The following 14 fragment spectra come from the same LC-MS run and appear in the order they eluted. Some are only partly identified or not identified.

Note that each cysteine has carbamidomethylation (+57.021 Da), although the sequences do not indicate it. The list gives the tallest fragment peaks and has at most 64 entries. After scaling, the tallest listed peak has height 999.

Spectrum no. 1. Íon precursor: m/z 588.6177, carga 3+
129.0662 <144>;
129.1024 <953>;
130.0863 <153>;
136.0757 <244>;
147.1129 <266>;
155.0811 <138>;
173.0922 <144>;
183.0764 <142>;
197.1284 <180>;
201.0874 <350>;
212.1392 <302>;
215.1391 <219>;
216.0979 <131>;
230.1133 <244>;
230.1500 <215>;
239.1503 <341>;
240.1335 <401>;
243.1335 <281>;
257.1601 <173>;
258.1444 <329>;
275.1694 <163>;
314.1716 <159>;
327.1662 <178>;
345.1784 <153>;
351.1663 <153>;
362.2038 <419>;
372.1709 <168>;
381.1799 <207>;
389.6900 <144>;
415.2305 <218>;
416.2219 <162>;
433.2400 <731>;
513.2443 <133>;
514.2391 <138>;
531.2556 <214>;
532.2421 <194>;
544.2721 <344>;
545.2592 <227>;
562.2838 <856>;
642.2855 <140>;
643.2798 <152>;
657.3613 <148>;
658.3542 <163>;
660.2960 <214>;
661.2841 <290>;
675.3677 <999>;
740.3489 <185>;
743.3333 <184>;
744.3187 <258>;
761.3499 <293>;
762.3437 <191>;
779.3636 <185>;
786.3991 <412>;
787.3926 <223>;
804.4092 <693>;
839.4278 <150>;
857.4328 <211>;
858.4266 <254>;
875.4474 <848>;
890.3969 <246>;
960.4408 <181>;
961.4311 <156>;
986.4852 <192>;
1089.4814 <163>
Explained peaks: 147.1129 = y1 | 275.1694 = y2 | 362.2038 = y3 | 433.2400 = y4 | 562.2838 = y5 | 675.3677 = y6 | 804.4092 = y7 | 875.4474 = y8 | 257.1601 = b2 | 531.2556 = b4 | 660.2960 = b5 | 761.3499 = b6 | 381.1799 = b6(2+) | 960.4408 = b8 | 1089.4814 = b9 | 129.1024 = y1-18 | 130.0863 = y1-17 | 258.1444 = y2-17 | 345.1784 = y3-17 | 173.0922 = y3-17(2+) | 415.2305 = y4-18 | 544.2721 = y5-18 | 545.2592 = y5-17 | 657.3613 = y6-18 | 786.3991 = y7-18 | 857.4328 = y8-18 | 858.4266 = y8-17 | 986.4852 = y9-17 | 239.1503 = b2-18 | 240.1335 = b2-17 | 513.2443 = b4-18 | 642.2855 = b5-18 | 743.3333 = b6-18 | 744.3187 = b6-17 | 372.1709 = b6-18(2+) | 183.0764 = int. AE-18 | 201.0874 = int. AE | 215.1391 = int. EL-28 | 216.0979 = int. SQ | 230.1133 = int. TQ | 243.1335 = int. EL | 314.1716 = int. AEL | 532.2421 = int. KYE[-18.0106]E | 136.0757 = immonium Y
Call: QKYE[-18.0106]ETQAELEASQK
Match confidence: low
Could also be: QKYEE[-18.0106]TQAELEASQK (very low); QKYEET[-18.0106]QAELEASQK (very low)
Too few site-determining ions to place the modification firmly.

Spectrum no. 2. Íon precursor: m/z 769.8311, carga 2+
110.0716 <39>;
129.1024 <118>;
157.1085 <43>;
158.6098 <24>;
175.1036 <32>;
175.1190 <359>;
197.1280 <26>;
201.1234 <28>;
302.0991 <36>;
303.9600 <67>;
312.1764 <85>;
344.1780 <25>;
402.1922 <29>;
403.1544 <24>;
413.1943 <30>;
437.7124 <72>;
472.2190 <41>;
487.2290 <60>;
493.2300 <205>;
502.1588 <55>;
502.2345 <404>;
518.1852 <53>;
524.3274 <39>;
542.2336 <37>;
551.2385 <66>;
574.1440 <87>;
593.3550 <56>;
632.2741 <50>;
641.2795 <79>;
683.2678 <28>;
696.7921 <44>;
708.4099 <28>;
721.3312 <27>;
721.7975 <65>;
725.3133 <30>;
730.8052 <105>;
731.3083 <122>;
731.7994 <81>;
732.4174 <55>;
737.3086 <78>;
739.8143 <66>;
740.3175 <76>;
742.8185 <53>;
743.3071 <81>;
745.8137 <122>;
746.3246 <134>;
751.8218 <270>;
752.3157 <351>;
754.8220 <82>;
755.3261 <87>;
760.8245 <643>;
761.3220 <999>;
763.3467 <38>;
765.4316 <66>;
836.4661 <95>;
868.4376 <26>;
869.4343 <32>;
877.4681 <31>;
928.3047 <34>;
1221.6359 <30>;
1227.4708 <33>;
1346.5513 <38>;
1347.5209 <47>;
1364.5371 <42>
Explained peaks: 175.1190 = y1 | 312.1764 = y2 | 524.3274 = y4 | 708.4099 = y6 | 765.4316 = y7 | 836.4661 = y8 | 574.1440 = b4 | 928.3047 = b8 | 1227.4708 = b11 | 1364.5371 = b12 | 157.1085 = y1-18 | 593.3550 = y5-18 | 696.7921 = y12-18(2+) | 1347.5209 = b12-17 | 760.8245 = prec-18(2+) | 761.3220 = prec-17(2+) | 201.1234 = int. SI | 110.0716 = immonium H
Call: QEYDEAGPSIVHR plus a calcium ion in place of two protons (+37.947 Da), site not determined
Match confidence: fairly high
Could also be: none close

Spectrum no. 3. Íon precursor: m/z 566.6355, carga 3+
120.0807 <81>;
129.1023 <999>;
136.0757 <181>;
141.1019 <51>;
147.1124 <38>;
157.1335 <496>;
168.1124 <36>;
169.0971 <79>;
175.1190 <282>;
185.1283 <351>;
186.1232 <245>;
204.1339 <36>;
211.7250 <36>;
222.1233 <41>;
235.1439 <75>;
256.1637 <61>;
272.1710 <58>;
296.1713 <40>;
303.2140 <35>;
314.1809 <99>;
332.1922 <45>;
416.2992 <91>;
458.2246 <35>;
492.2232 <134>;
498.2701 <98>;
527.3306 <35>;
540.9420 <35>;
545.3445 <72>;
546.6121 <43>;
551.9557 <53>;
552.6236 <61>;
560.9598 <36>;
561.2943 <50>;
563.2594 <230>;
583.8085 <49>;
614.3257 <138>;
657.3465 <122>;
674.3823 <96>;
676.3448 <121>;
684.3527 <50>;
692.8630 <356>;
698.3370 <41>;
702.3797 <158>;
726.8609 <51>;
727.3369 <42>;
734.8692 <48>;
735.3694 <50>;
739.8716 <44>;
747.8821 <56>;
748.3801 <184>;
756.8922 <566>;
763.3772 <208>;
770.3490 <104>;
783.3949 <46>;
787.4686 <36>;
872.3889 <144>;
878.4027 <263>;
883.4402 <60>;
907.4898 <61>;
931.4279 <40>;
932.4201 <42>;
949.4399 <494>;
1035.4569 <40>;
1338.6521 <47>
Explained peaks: none
Call: unidentified

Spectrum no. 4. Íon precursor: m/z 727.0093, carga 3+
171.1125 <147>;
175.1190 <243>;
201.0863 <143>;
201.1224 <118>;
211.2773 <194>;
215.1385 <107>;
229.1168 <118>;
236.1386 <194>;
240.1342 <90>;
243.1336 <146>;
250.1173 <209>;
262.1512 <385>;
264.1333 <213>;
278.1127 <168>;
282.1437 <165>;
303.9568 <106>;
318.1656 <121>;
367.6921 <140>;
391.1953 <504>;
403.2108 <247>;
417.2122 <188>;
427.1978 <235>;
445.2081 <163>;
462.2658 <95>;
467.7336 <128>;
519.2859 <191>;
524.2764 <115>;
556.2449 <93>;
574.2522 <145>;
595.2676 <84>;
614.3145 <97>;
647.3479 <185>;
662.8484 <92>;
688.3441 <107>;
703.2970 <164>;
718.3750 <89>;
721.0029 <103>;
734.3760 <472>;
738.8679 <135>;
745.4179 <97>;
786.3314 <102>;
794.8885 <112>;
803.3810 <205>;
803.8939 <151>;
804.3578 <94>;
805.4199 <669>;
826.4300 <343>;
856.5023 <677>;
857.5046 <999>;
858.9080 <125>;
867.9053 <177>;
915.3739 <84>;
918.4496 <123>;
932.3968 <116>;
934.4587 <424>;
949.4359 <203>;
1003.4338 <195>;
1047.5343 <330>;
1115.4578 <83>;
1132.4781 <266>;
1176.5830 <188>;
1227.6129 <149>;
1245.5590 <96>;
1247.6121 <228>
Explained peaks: 175.1190 = y1 | 262.1512 = y2 | 391.1953 = y3 | 519.2859 = y4 | 647.3479 = y5 | 734.3760 = y6 | 367.6921 = y6(2+) | 805.4199 = y7 | 403.2108 = y7(2+) | 934.4587 = y8 | 467.7336 = y8(2+) | 1047.5343 = y9 | 524.2764 = y9(2+) | 1176.5830 = y10 | 1247.6121 = y11 | 932.3968 = b7 | 1003.4338 = b8 | 1132.4781 = b9 | 1245.5590 = b10 | 240.1342 = b2-17 | 915.3739 = b7-17 | 1115.4578 = b9-17 | 721.0029 = prec-18(3+) | 201.0863 = int. AE | 215.1385 = int. EL-28 | 243.1336 = int. EL
Call: QKYEETH[+15.9949]AELEASQKESR
Match confidence: medium
Could also be: none close

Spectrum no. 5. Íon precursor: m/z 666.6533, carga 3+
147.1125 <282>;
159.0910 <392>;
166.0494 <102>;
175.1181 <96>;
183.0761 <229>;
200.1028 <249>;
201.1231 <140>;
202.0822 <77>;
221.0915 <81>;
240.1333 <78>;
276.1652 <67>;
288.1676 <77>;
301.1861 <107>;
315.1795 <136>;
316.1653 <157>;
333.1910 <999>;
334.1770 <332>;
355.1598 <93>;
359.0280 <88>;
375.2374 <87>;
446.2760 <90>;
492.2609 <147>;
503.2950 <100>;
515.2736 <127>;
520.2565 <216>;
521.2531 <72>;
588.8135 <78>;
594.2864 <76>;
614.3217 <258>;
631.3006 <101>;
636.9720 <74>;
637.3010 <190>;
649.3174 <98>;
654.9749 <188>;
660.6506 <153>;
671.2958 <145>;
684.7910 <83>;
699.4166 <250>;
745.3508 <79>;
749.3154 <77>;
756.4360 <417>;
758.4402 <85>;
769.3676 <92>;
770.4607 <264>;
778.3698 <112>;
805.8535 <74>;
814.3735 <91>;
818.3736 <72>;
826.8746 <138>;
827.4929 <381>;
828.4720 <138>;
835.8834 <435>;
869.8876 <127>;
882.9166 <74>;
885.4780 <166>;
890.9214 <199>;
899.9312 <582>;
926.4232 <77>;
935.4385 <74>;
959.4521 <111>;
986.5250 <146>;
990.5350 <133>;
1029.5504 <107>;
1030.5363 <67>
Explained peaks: 147.1125 = y1 | 758.4402 = y6 | 778.3698 = y12(2+) | 835.8834 = y13(2+) | 899.9312 = y14(2+) | 200.1028 = b2 | 684.7910 = b11(2+) | 749.3154 = b12(2+) | 805.8535 = b13(2+) | 869.8876 = b14(2+) | 926.4232 = b15(2+) | 769.3676 = y12-18(2+) | 826.8746 = y13-18(2+) | 890.9214 = y14-18(2+) | 183.0761 = b2-17 | 660.6506 = prec-18(3+)
Call: AQKDEEKMEIQEIQLK with a calcium ion in place of two protons (+37.947 Da); the site is not settled
Match confidence: fairly high
Could also be: none close

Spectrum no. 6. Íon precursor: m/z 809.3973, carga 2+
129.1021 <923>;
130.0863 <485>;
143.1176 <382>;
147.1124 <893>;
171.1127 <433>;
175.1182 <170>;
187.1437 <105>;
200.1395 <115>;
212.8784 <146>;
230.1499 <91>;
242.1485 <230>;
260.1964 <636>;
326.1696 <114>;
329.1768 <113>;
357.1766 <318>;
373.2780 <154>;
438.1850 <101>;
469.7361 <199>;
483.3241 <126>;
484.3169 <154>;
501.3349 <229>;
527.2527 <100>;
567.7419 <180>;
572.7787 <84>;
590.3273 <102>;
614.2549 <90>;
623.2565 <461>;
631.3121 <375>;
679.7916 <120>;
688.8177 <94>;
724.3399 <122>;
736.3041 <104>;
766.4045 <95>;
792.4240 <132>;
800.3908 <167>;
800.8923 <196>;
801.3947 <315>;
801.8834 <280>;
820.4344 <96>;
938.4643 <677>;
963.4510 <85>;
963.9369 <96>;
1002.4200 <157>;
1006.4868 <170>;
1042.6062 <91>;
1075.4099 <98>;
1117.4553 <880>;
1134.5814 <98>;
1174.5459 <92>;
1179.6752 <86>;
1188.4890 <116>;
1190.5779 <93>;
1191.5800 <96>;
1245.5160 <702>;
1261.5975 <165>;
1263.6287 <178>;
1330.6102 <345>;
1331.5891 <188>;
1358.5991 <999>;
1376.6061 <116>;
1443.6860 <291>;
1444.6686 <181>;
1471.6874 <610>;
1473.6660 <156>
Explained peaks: 147.1124 = y1 | 260.1964 = y2 | 373.2780 = y3 | 501.3349 = y4 | 1190.5779 = y9 | 1261.5975 = y10 | 631.3121 = y10(2+) | 688.8177 = y11(2+) | 724.3399 = y12(2+) | 171.1127 = b2 | 242.1485 = b3 | 357.1766 = b4 | 1002.4200 = b9 | 1117.4553 = b10 | 1245.5160 = b11 | 623.2565 = b11(2+) | 1358.5991 = b12 | 679.7916 = b12(2+) | 1471.6874 = b13 | 129.1021 = y1-18 | 130.0863 = y1-17 | 483.3241 = y4-18 | 484.3169 = y4-17 | 614.2549 = b11-18(2+) | 143.1176 = a2 | 1443.6860 = a13 | 800.3908 = prec-18(2+) | 800.8923 = prec-17(2+) | 801.3947 = prec-17(2+) iso1 | 1191.5800 = y9 iso1
Call: GLADAEERCDQLIK
Match confidence: high
Could also be: none close

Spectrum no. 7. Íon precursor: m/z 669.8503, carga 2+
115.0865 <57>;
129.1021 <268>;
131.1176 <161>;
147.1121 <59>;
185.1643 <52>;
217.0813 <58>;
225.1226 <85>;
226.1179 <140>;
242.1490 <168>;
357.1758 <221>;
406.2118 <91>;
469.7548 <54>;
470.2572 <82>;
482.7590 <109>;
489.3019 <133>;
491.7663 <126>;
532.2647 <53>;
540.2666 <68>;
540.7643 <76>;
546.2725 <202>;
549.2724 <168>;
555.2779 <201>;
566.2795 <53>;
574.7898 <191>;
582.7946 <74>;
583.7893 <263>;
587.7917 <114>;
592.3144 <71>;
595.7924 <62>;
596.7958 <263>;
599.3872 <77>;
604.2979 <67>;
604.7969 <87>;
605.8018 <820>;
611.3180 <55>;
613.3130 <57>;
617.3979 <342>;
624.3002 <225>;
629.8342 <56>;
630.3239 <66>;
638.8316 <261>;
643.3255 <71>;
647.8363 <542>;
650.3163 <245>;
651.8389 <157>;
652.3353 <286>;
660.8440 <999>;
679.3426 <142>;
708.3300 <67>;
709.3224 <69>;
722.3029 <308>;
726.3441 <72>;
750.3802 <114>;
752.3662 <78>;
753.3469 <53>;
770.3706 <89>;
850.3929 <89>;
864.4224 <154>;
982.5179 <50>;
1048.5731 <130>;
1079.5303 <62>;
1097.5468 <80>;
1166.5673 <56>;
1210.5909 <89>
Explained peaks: 147.1121 = y1 | 489.3019 = y4 | 617.3979 = y5 | 770.3706 = y6 | 982.5179 = y8 | 491.7663 = y8(2+) | 1097.5468 = y9 | 549.2724 = y9(2+) | 613.3130 = y10(2+) | 242.1490 = b2 | 357.1758 = b3 | 470.2572 = b4 | 722.3029 = b6 | 850.3929 = b7 | 546.2725 = b9(2+) | 596.7958 = b10(2+) | 129.1021 = y1-18 | 599.3872 = y5-18 | 752.3662 = y6-18 | 753.3469 = y6-17 | 482.7590 = y8-18(2+) | 1079.5303 = y9-18 | 540.2666 = y9-18(2+) | 540.7643 = y9-17(2+) | 604.2979 = y10-18(2+) | 604.7969 = y10-17(2+) | 225.1226 = b2-17 | 587.7917 = b10-18(2+) | 660.8440 = prec-18(2+)
Call: LQDLVDKLQTK with a calcium ion in place of two protons (+37.947 Da); the site is not settled
Match confidence: fairly high
Could also be: none close

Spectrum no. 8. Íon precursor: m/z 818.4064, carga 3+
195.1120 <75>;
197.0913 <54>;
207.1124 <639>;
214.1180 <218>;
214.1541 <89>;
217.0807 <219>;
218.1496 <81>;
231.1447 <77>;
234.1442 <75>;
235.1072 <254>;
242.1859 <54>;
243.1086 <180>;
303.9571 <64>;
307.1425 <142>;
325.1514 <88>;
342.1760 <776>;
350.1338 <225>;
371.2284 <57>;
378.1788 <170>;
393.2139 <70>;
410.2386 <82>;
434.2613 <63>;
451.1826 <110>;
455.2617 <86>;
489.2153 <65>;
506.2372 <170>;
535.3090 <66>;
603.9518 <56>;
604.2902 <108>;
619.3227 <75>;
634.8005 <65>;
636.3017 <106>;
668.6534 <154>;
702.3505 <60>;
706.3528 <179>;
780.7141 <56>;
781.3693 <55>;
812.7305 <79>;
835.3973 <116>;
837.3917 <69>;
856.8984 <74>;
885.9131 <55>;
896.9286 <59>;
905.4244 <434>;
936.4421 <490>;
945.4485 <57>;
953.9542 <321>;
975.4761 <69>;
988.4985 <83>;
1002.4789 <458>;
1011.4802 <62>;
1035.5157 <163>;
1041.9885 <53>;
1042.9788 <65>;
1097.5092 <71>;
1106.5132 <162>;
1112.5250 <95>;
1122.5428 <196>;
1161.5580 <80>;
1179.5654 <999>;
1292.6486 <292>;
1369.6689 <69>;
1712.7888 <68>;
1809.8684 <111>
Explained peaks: 218.1496 = y2 | 781.3693 = y14(2+) | 1041.9885 = y18(2+) | 1106.5132 = y19(2+) | 780.7141 = y20(3+) | 242.1859 = b2 | 371.2284 = b3 | 1097.5092 = y19-18(2+) | 1161.5580 = y20-18(2+) | 234.1442 = b4-17(2+) | 812.7305 = prec-17(3+)
Call: IKELTERAEDEEEINAELTAK + a sodium ion in place of a proton (+21.982 Da) (site open)
Match confidence: low
Could also be: none close

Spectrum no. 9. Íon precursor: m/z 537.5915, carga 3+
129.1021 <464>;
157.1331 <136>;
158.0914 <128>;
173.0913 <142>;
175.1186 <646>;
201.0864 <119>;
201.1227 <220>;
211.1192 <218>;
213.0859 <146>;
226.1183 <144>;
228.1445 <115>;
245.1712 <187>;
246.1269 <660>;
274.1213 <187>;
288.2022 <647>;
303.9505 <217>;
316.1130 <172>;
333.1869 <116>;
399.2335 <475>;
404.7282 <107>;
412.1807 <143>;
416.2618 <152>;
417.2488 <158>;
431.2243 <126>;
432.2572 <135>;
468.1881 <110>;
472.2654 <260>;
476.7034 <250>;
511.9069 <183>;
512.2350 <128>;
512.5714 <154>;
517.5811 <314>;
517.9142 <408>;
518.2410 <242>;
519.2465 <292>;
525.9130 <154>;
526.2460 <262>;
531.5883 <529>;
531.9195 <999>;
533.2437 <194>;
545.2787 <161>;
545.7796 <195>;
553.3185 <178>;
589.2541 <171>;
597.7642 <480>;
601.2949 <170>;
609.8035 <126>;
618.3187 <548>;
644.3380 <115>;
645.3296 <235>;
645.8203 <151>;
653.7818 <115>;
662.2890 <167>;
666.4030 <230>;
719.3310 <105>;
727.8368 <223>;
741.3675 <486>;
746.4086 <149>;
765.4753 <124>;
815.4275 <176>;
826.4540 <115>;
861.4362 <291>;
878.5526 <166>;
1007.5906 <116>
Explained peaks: 175.1186 = y1 | 288.2022 = y2 | 417.2488 = y3 | 727.8368 = y12(2+) | 228.1445 = b2 | 476.7034 = b8(2+) | 533.2437 = b9(2+) | 597.7642 = b10(2+) | 662.2890 = b11(2+) | 158.0914 = y1-17 | 399.2335 = y3-18 | 719.3310 = y12-17(2+) | 211.1192 = b2-17 | 468.1881 = b8-17(2+) | 589.2541 = b10-17(2+) | 653.7818 = b11-17(2+) | 531.5883 = prec-18(3+) | 531.9195 = prec-17(3+)
Call: RANLMQAEIEELR with a calcium ion in place of two protons (+37.947 Da); the site is not settled
Match confidence: fairly high
Could also be: none close

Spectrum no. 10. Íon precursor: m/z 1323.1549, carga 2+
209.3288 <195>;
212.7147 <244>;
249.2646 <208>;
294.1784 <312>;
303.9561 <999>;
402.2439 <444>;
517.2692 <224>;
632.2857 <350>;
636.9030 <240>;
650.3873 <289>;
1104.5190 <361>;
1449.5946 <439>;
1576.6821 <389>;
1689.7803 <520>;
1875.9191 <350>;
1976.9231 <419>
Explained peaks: 402.2439 = y3 | 517.2692 = y4 | 632.2857 = y5 | 1104.5190 = y9 | 1576.6821 = y13 | 1689.7803 = y14 | 1976.9231 = y16 | 650.3873 = b7-18
Call: GSLPITVTWLKDNDEITEDDNIR via the M+1 peak
Match confidence: fairly high
Could also be: none close

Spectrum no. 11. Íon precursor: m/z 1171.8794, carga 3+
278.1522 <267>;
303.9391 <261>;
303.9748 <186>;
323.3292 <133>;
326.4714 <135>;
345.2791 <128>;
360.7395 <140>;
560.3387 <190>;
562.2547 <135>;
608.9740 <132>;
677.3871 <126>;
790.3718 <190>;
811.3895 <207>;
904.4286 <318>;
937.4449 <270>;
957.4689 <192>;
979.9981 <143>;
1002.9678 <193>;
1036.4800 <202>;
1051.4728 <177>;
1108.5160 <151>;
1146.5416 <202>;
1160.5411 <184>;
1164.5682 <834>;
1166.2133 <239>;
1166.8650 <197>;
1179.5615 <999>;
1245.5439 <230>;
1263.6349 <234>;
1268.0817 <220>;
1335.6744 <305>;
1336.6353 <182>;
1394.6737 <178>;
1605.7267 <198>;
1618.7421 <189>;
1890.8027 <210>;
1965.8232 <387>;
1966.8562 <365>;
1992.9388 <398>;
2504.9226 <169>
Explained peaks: 278.1522 = y2 | 957.4689 = y8 | 1245.5439 = y10 | 1890.8027 = y17 | 1605.7267 = y28(2+) | 904.4286 = b7 | 1179.5615 = b9 | 1618.7421 = b28(2+) | 1166.2133 = prec-17(3+)
Call: FRCPETLFQPSFIGMESAGIHETTYNSIMK with a sodium ion in place of a proton (+21.982 Da); the site is not settled
Match confidence: low
Could also be: none close

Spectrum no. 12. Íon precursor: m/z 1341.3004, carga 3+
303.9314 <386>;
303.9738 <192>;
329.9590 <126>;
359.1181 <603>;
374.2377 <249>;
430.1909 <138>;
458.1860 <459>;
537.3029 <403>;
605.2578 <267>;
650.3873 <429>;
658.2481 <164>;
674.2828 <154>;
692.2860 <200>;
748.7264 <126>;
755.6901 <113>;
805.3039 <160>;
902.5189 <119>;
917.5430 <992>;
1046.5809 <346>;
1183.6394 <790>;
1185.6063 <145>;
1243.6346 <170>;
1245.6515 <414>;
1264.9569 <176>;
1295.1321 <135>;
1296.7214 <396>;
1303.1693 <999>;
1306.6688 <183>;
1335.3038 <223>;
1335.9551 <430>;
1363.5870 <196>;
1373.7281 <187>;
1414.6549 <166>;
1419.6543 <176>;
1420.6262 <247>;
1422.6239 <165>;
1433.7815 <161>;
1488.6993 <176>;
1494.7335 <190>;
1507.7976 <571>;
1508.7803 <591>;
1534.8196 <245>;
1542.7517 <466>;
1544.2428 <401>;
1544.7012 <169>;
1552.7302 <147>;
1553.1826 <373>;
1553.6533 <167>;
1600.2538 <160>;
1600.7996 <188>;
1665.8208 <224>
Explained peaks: 374.2377 = y3 | 537.3029 = y4 | 650.3873 = y5 | 917.5430 = y8 | 1046.5809 = y9 | 1183.6394 = y10 | 1296.7214 = y11 | 1433.7815 = y12 | 1534.8196 = y13 | 1542.7517 = y26(2+) | 1600.2538 = y27(2+) | 1665.8208 = y28(2+) | 359.1181 = b3 | 458.1860 = b4 | 605.2578 = b5 | 692.2860 = b6 | 1363.5870 = b23(2+) | 1553.1826 = b26(2+) | 674.2828 = b6-18 | 805.3039 = b7-18 | 430.1909 = a4 | 1335.3038 = prec-18(3+)
Call: DDQVFSMN[+0.9840]PPKYDKIEDMAMMTHLHEPAVLYNLK
Match confidence: low
Could also be: DDQVFSMNPPKYDKIEDMAMMTHLHEPAVLYNLK via the M+1 peak (very low)
Deamidation and a 13C precursor both add about 1 Da.

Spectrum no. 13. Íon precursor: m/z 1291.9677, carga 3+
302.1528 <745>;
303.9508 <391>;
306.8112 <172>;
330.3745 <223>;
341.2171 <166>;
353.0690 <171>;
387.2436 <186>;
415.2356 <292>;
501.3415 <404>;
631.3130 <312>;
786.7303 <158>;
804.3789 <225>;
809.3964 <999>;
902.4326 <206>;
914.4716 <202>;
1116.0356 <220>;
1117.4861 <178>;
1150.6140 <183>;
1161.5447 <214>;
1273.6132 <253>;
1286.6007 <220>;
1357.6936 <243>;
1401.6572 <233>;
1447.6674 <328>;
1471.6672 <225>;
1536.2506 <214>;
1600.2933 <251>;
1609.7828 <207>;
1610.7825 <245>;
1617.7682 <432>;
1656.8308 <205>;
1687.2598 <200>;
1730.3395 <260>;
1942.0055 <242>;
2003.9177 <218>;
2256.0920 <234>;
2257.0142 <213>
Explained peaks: 501.3415 = y4 | 631.3130 = y10(2+) | 1447.6674 = y12 | 1617.7682 = y14 | 809.3964 = y14(2+) | 902.4326 = y16(2+) | 2003.9177 = y18 | 1116.0356 = y20(2+) | 1600.2933 = y28(2+) | 302.1528 = b3 | 415.2356 = b4 | 1273.6132 = b11 | 2256.0920 = b20 | 914.4716 = y7-18 | 387.2436 = a4 | 341.2171 = int. LQV
Call: MVALMQEKNDLQLQVQAEADGLADAEERCDQLIK via the M+1 peak
Match confidence: low
Could also be: MVALMQEKN[+0.9840]DLQLQVQAEADGLADAEERCDQLIK (very low); MVALMQEKNDLQLQ[+0.9840]VQAEADGLADAEERCDQLIK (very low); MVALMQEKNDLQ[+0.9840]LQVQAEADGLADAEERCDQLIK (very low)

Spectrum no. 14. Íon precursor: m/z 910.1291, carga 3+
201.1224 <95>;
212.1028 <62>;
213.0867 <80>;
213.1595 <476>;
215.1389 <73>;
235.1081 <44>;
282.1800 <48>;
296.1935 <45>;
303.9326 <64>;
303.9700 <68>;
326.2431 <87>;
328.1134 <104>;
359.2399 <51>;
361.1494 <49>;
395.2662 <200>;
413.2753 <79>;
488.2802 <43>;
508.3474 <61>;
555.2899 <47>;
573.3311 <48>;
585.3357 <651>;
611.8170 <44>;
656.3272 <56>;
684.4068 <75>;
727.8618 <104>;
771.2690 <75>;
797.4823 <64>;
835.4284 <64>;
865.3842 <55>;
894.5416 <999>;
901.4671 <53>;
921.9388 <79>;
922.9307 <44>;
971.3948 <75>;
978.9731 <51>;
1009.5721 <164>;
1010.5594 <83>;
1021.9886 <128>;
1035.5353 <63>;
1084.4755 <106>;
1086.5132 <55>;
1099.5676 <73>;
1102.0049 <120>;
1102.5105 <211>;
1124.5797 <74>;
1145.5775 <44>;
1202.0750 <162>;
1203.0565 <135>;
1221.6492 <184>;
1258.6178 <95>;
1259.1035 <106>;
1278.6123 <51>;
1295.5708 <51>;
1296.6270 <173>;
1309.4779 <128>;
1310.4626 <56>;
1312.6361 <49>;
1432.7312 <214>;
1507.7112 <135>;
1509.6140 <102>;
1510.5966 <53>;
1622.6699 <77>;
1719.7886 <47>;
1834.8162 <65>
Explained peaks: 359.2399 = y3 | 488.2802 = y4 | 585.3357 = y5 | 684.4068 = y6 | 797.4823 = y7 | 894.5416 = y8 | 1009.5721 = y9 | 1124.5797 = y10 | 1221.6492 = y11 | 1432.7312 = y13 | 865.3842 = y15(2+) | 921.9388 = y16(2+) | 1021.9886 = y18(2+) | 1102.0049 = y19(2+) | 1202.0750 = y21(2+) | 1258.6178 = y22(2+) | 213.1595 = b2 | 326.2431 = b3 | 413.2753 = b4 | 1296.6270 = b11 | 1507.7112 = b13 | 1719.7886 = b15 | 1834.8162 = b16 | 395.2662 = b4-18 | 508.3474 = b5-18 | 1278.6123 = b11-18 | 201.1224 = int. LS | 212.1028 = int. PN | 213.0867 = int. PD | 328.1134 = int. PDD | 1102.5105 = y19(2+) iso1
Call: VLLSICSLLCDPNPDDPLVPEIAR with a sodium ion in place of a proton (+21.982 Da); the site is not settled
Match confidence: fairly high
Could also be: none close

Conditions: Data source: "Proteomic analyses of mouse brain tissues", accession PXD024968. The sample material stems from Mus musculus. Cleaved with trypsin. Fragment spectra were generated by HCD and measured on Q Exactive HF.